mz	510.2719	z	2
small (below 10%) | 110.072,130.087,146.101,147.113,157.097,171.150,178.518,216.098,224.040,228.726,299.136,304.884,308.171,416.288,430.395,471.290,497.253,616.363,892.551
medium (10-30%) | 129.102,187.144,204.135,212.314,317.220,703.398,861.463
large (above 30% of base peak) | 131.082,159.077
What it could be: {"SAGTSAQ(+0.98)VLGK": 0.98}
Modified residues: deamidation on Q7
Calculated monoisotopic mass: 1018.5295 Da
Matched intensity: 77%
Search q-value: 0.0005
Protein's organism: Bacillus subtilis
Precursor neutral mass: 1018.529 Da
Residues the ladder does not order: S1-A2, A6-Q7
Peaks accounted for:
* 129.102 = y1-H2O
* 130.087 = y1-NH3
* 131.082 = a2
* 147.113 = y1
* 159.077 = b2
* 204.135 = y2
* 216.098 = b3
* 299.136 = b4-H2O
* 317.220 = y3
* 416.288 = y4
* 616.363 = y6
* 703.398 = y7
* 861.463 = y9

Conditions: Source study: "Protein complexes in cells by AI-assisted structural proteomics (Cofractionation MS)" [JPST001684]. Sample from Bacillus subtilis subsp. subtilis str. 168. Sample conditions: strain: 168. The proteins had been digested by trypsin. Instrument: Q Exactive.